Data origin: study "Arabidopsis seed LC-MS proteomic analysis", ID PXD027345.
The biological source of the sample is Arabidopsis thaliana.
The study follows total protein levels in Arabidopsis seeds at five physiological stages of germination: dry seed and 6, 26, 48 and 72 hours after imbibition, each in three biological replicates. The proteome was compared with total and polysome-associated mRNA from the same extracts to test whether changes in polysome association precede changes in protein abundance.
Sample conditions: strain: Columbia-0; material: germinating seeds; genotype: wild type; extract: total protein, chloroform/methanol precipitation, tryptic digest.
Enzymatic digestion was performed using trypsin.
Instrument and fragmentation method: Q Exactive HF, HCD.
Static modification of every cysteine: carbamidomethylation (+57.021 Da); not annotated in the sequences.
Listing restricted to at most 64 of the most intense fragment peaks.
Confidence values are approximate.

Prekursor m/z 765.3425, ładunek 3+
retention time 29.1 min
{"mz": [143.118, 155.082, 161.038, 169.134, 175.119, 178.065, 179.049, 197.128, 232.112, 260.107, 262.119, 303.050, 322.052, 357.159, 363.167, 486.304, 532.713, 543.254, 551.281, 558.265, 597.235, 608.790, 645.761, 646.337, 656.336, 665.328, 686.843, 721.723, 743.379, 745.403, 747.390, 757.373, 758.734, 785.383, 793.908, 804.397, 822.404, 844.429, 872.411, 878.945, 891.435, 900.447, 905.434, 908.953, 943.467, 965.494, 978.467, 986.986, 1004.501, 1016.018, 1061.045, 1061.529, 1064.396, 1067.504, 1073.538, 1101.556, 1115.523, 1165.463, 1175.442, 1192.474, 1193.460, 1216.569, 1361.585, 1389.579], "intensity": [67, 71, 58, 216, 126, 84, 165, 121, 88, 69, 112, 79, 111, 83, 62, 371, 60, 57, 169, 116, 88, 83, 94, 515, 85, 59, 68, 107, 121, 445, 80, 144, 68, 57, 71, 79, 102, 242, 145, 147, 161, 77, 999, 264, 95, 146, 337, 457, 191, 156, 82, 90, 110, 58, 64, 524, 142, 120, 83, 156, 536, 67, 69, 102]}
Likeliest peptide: CCSELRQEEPVCVCPTLR via the M+1 peak
Confidence in the match: 0.20
Other possibilities: CCSELRQ[Deamidated]EEPVCVCPTLR (0.05)
Precursor neutral mass: 2293.006 Da (M+1 peak)
Fragment ions (best match): 169.134 int. PV-CO, 175.119 y1, 197.128 int. PV, 232.112 int. VC-CO, 260.107 int. VC, 357.159 int. PVC, 486.304 y4, 543.254 int. RQEE, 551.281 y9 2+, 646.337 y5, 745.403 y6, 822.404 y13 2+, 878.945 y14 2+, 905.434 y7, 943.467 y15 2+, 978.467 y16-NH3 2+, 986.986 y16 2+, 1004.501 y8, 1101.556 y9, 1175.442 b9-NH3, 1192.474 b9